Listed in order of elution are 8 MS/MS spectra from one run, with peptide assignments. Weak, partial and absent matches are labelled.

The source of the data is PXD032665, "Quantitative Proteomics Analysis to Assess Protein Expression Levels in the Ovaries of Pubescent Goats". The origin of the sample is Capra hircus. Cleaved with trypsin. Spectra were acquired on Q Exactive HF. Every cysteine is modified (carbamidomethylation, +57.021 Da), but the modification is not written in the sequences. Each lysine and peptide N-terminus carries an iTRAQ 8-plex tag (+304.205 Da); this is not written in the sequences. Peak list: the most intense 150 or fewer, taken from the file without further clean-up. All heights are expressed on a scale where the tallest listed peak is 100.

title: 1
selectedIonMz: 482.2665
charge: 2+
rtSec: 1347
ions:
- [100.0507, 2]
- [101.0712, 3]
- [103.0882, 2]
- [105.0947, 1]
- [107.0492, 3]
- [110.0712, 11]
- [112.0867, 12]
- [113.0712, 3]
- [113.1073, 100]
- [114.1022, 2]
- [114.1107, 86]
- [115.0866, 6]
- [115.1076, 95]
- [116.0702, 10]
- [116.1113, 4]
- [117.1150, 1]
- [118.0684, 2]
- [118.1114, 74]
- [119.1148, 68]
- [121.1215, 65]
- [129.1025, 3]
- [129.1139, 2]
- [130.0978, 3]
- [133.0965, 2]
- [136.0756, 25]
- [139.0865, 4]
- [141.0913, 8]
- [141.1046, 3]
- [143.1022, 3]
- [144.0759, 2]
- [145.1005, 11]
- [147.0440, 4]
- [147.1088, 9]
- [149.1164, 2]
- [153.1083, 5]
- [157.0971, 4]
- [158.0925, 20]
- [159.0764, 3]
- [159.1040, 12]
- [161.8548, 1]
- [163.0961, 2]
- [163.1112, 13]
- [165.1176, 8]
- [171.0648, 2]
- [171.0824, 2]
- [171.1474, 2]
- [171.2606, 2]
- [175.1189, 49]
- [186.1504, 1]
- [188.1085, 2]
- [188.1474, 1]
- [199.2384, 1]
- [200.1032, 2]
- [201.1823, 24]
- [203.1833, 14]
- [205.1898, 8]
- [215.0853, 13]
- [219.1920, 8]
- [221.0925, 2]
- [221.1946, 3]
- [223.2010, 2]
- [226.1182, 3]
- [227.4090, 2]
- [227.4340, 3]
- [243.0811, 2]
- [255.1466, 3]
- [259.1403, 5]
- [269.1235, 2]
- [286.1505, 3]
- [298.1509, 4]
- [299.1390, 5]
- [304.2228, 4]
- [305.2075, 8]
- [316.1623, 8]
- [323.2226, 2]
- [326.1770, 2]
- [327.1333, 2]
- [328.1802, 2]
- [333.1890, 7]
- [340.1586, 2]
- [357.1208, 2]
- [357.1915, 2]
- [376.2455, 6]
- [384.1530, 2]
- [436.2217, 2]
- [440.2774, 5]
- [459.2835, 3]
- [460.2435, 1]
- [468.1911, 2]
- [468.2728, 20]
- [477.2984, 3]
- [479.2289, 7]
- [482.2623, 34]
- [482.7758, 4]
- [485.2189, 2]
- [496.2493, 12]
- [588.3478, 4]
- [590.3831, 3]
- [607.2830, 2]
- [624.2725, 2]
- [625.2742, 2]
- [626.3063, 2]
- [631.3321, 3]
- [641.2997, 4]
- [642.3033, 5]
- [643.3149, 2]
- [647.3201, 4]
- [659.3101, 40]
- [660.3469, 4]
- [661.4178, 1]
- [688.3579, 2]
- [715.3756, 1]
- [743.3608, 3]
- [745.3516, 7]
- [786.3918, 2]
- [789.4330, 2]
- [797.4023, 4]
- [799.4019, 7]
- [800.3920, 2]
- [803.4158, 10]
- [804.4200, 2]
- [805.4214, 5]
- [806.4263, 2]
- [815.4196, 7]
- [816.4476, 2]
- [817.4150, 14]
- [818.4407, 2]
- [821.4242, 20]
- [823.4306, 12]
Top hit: unassigned

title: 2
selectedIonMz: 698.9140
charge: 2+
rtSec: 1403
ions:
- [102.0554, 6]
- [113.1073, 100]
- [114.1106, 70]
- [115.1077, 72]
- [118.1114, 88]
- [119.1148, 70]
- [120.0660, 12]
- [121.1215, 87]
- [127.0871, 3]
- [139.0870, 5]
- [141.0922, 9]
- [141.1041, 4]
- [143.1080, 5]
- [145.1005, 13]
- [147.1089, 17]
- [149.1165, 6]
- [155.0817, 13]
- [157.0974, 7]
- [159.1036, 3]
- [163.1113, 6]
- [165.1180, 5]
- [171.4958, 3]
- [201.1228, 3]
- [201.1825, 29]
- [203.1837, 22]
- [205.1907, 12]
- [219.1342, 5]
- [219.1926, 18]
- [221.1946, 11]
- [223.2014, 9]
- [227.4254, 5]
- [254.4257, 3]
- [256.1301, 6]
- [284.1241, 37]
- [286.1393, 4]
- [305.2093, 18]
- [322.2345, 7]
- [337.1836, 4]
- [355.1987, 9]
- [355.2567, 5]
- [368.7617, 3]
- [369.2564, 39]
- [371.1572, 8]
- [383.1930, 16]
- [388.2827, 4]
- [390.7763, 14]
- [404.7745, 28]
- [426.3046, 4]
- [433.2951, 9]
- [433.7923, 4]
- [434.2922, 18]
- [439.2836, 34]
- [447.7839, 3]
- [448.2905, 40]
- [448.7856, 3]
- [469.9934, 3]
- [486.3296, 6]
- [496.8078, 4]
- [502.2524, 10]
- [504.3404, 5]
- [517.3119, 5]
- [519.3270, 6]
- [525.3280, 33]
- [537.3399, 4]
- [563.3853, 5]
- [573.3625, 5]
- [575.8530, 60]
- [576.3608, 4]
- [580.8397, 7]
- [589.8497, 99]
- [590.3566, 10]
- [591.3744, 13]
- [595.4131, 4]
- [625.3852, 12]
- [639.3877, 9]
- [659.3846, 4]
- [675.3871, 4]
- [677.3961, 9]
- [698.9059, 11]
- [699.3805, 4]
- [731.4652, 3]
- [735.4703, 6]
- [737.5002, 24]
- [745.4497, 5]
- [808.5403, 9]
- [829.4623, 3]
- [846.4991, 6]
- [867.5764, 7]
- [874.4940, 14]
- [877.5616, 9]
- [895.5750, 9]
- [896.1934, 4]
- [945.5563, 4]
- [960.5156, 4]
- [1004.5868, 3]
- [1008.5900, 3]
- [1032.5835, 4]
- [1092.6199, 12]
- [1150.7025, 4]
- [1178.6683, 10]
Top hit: KASPGEVT [weak, 55%]
Assignments: reporter at 113.1073; b6^2 at 589.8497; reporter at 118.1114; reporter at 121.1215; reporter at 115.1077; reporter at 119.1148; reporter at 114.1106; int PGE at 284.1241; b5^2 at 525.3280; b1 at 737.5002; tag ion at 305.2093; int PGEV at 383.1930; b6^2 isotope at 590.3566; b6 at 1178.6683; y5 at 502.2524; b2 at 808.5403; b3 at 895.5750; b7^2 at 639.3877; b3-H2O at 877.5616; a3 at 867.5764; b6-H2O^2 at 580.8397; y1-H2O at 102.0554; y2 at 219.1342; a6 at 1150.7025; int GEV at 286.1393; y2-H2O at 201.1228

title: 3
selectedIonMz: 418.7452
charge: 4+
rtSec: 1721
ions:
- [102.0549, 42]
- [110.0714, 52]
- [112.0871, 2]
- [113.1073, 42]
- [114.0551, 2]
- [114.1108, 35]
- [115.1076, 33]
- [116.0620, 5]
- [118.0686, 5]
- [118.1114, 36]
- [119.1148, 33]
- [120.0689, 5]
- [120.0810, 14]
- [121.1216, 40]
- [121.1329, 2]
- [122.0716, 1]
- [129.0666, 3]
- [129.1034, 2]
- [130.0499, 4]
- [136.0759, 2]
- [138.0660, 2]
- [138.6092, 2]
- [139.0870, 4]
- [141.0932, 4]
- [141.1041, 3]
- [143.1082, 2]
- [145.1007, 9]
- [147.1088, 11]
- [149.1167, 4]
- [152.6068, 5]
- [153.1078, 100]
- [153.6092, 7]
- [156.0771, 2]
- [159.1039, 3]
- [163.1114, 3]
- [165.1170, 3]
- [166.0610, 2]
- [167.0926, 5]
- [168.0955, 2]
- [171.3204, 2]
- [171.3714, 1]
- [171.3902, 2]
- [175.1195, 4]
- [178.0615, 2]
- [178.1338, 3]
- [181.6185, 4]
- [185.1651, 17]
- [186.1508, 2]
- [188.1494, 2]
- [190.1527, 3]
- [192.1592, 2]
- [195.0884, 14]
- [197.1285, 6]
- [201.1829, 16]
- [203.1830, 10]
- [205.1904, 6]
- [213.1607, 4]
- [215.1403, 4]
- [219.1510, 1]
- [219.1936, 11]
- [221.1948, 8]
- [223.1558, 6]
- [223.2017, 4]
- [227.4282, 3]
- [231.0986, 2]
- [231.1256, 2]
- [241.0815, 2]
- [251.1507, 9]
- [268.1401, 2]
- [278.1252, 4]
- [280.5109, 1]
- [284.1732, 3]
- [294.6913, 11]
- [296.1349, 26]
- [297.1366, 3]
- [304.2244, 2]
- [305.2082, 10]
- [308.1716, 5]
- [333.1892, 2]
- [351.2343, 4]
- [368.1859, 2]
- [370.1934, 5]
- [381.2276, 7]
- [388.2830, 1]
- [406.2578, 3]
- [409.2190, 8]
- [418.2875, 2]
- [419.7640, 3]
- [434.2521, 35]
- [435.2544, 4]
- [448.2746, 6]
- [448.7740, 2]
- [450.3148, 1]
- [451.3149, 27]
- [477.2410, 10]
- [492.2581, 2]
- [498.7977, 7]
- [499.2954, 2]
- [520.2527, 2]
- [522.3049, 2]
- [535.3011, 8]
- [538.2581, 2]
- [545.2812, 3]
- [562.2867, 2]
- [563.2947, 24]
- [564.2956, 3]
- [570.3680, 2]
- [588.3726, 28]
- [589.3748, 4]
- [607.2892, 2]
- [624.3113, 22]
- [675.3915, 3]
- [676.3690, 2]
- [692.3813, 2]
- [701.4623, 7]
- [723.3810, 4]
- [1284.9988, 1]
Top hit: EEITGHLHK [strong, 95%]
Formula: C60[13C]14H122N20[15N]2O21; Explained intensity: 54%; Protein's organism: Capra hircus
Assignments: immonium H at 110.0714; reporter at 113.1073; immonium E at 102.0549; reporter at 121.1216; reporter at 118.1114; b1 at 434.2521; reporter at 114.1108; reporter at 119.1148; reporter at 115.1076; y2 at 588.3726; y1 at 451.3149; int TGH at 296.1349; b2 at 563.2947; y2^2 at 294.6913; int ITGH at 409.2190; a2 at 535.3011; y3 at 701.4623; y6^2 at 498.7977; y5^2 at 448.2746; int GHL at 308.1716; y3^2 at 351.2343; b1 isotope at 435.2544; int TGH-H2O at 278.1252; y2 isotope at 589.3748; b2 isotope at 564.2956; b2-H2O at 545.2812; a1 at 406.2578; int TGH isotope at 297.1366; y2-H2O at 570.3680; y6^2 isotope at 499.2954; y5^2 isotope at 448.7740; b3 at 676.3690

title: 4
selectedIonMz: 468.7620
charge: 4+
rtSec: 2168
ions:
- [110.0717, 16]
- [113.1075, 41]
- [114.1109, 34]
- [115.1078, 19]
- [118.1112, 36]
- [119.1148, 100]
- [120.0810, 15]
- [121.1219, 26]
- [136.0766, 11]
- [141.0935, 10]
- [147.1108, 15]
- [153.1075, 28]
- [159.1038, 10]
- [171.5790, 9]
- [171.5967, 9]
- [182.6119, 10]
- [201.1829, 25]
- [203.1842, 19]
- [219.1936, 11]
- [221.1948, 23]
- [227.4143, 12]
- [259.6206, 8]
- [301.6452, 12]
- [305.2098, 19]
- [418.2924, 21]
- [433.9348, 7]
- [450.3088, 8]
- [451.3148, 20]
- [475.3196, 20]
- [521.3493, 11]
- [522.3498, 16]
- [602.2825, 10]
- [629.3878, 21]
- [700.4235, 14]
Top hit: no peptide assigned

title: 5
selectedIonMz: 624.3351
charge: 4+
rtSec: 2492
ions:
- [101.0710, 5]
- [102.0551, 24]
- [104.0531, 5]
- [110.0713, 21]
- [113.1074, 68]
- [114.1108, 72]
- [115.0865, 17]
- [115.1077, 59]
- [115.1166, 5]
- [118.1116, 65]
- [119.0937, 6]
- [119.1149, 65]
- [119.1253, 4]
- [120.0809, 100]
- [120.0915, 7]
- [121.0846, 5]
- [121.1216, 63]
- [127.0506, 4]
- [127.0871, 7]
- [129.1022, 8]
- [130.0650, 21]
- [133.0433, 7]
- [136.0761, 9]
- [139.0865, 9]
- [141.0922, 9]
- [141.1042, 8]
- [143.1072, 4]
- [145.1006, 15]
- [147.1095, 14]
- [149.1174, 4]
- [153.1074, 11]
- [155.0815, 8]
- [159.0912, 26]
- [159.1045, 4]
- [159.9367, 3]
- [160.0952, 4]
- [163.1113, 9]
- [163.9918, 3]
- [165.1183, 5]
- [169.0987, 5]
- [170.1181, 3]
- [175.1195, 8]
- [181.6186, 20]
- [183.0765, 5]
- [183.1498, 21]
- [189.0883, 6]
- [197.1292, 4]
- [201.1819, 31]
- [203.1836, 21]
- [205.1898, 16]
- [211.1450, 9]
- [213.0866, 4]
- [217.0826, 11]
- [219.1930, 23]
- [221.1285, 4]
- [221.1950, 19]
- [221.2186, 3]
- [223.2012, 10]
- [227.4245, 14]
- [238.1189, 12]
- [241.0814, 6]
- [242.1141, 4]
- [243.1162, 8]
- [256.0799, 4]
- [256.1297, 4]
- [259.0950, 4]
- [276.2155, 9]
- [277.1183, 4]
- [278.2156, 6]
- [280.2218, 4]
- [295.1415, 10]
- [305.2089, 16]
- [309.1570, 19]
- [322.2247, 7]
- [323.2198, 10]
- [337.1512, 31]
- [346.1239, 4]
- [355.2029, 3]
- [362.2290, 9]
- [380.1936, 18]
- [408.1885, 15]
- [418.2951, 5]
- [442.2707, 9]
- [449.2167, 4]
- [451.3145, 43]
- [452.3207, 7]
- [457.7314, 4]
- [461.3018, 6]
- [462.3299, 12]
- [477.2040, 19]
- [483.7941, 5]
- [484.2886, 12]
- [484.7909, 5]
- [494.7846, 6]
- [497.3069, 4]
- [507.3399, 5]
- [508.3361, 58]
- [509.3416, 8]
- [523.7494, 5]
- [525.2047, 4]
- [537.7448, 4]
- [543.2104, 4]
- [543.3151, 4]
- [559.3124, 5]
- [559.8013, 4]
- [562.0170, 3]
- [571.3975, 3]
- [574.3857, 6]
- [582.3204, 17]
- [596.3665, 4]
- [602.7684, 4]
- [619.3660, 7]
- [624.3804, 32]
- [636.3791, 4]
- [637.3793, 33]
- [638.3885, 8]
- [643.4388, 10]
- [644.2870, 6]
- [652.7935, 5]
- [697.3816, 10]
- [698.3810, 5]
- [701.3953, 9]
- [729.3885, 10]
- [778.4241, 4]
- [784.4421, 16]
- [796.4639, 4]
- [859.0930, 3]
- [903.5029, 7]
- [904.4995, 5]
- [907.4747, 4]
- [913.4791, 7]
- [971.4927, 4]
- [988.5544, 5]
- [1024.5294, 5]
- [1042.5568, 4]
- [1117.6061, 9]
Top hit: no reliable match

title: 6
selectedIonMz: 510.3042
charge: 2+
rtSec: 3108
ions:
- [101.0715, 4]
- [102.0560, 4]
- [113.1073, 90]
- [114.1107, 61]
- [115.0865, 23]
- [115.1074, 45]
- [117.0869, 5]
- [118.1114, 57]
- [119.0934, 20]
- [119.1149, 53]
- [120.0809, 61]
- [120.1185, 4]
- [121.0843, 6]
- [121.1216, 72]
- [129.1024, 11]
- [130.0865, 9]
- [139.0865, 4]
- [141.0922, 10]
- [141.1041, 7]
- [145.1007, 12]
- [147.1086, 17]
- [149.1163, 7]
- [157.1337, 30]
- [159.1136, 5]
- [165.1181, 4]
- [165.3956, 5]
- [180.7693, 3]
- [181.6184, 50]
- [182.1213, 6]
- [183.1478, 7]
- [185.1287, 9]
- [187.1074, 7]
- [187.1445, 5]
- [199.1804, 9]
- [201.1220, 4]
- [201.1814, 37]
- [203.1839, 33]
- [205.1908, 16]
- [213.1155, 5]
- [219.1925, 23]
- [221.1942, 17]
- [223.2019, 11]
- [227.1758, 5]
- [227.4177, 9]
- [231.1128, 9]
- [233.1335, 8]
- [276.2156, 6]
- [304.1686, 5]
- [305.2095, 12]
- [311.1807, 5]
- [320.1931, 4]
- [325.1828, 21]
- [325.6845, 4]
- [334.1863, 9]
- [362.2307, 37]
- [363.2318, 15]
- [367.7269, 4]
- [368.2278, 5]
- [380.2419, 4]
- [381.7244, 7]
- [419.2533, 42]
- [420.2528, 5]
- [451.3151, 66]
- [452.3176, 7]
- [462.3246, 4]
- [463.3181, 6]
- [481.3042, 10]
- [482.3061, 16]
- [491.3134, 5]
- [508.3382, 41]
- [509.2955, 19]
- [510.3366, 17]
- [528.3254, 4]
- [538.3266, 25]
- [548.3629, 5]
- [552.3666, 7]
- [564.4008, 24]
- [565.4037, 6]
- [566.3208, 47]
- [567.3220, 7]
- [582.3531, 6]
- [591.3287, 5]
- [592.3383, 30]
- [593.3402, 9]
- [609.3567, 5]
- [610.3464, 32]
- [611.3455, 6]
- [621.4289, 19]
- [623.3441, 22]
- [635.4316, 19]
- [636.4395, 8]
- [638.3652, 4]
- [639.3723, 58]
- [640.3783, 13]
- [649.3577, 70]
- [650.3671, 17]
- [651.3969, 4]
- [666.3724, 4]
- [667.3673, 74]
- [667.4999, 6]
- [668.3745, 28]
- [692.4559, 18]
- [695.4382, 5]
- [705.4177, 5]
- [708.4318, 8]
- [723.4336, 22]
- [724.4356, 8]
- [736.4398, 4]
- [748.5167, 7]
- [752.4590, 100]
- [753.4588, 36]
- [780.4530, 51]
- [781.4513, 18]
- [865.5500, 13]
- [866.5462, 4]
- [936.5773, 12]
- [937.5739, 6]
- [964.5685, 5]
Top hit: not identified

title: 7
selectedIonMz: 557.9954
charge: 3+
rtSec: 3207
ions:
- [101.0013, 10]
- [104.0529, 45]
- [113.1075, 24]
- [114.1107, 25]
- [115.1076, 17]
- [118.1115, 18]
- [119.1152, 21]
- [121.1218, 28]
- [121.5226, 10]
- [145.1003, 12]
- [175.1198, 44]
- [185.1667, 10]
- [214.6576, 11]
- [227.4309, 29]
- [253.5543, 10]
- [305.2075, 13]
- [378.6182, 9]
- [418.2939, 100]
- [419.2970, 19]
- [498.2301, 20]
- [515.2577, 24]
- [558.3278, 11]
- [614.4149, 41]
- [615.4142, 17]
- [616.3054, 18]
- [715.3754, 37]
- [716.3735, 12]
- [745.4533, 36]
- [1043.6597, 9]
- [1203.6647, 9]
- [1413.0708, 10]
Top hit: LPVMVIVTPQDR [very strong, 99%]
Formula: C68[13C]7H130N19[15N]O20S; Explained intensity: 78%; Protein's organism: Capra hircus
Assignments: b1 at 418.2939; immonium M at 104.0529; y1 at 175.1198; b3 at 614.4149; y6 at 715.3754; b4 at 745.4533; reporter at 121.1218; reporter at 114.1107; y4 at 515.2577; reporter at 113.1075; reporter at 119.1152; y4-NH3 at 498.2301; b1 isotope at 419.2970; y5 at 616.3054; reporter at 118.1115; b3 isotope at 615.4142; reporter at 115.1076; y6 isotope at 716.3735

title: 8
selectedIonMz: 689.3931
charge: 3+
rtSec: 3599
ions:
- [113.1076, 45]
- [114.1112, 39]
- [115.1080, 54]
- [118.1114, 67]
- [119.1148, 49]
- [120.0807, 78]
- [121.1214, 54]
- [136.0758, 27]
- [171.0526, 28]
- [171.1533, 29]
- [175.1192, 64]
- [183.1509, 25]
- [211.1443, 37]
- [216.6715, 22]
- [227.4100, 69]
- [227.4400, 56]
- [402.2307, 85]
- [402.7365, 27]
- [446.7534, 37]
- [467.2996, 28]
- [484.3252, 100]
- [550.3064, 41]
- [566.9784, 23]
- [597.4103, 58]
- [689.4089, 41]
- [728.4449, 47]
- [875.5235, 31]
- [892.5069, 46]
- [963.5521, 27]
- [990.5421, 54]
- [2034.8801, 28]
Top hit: GSTLTGAALDFMLPLVR [very strong, 99%]
Formula: C86[13C]7H156N23[15N]O26S; Explained intensity: 61%
Assignments: y4 at 484.3252; reporter at 118.1114; y1 at 175.1192; y5 at 597.4103; y8 at 990.5421; reporter at 115.1080; reporter at 121.1214; reporter at 119.1148; y6 at 728.4449; b7 at 892.5069; reporter at 113.1076; b3 at 550.3064; reporter at 114.1112; int LP at 211.1443; y7 at 875.5235; y4-NH3 at 467.2996; b8 at 963.5521; int LP-CO at 183.1509